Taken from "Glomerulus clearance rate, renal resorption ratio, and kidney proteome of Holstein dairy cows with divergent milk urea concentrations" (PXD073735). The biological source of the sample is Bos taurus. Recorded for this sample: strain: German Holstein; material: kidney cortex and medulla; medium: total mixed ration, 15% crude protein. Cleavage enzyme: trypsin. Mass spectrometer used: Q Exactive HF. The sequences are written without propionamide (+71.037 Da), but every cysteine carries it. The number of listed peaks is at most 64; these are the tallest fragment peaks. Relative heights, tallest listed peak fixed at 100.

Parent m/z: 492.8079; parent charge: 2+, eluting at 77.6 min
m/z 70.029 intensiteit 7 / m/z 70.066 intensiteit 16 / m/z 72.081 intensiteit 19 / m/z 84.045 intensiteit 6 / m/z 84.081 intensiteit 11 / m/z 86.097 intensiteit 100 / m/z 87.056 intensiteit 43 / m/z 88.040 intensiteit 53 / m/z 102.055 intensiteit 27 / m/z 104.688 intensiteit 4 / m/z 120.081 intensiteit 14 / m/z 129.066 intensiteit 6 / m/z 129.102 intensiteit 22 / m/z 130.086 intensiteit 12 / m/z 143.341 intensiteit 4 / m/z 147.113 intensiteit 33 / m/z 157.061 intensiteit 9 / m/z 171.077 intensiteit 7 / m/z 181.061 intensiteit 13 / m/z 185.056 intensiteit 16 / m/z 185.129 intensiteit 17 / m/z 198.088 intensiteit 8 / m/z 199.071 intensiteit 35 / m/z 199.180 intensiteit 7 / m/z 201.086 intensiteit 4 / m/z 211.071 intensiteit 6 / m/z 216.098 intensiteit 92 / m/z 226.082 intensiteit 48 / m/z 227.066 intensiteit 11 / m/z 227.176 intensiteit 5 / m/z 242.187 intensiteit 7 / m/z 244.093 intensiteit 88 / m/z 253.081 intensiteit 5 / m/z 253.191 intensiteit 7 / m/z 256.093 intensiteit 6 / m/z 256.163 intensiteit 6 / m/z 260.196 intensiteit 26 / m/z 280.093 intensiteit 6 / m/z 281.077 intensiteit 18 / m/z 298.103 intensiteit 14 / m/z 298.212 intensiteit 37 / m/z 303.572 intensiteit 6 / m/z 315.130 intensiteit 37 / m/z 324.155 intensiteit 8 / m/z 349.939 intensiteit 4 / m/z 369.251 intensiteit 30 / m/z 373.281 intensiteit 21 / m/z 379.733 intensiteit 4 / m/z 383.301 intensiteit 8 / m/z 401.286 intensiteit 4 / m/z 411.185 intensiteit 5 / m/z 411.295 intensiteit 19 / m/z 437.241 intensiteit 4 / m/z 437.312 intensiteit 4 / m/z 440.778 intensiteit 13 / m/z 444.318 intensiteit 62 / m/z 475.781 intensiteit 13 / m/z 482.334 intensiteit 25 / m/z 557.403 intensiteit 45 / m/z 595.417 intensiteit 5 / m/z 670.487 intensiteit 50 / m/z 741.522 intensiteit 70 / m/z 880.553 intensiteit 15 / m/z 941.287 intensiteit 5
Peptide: NEALIALLK (prob. 99%)
Mods: none
Elemental formula: C45H81N11O13
Error: -0.3 ppm
Intensity explained: 71%
Backbone bonds with an ion: 7 of 8
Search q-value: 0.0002
Assigned peaks: y1 (147.113), y2 (260.196), y3 (373.281), y4 (444.318), y5 (557.403), y6 (670.487), y7 (741.522), b2 (244.093), b3 (315.130), y1-H2O (129.102), y1-NH3 (130.086), y2-H2O (242.187), b2-H2O (226.082), b2-NH3 (227.066), b3-NH3 (298.103), b4-NH3 (411.185), a1 (87.056), a2 (216.098), int. AL (185.129), int. LI-CO (199.180), int. EA (201.086), int. LI (227.176), int. ALI (298.212), int. ALIA (369.251), int. LIAL (411.295), immonium E-H2O (84.045), immonium K-NH3 (84.081), immonium L/I (86.097), immonium E (102.055)